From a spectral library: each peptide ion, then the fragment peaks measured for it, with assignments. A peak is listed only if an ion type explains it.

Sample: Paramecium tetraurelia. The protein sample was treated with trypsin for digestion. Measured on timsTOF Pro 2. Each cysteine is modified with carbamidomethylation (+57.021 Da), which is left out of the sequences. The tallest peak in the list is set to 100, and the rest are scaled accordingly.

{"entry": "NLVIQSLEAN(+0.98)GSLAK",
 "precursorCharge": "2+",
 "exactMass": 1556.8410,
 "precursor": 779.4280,
 "msms": [[327.202, 100, "b3+"], [200.139, 64, "a2+"], [228.133, 60, "b2+"], [1231.651, 42, "y12+"], [790.386, 35, "y8+"], [475.288, 26, "y5+"], [990.511, 26, "y10+"], [590.311, 25, "y6+"], [661.353, 20, "y7+"]]}
How sure: 0.98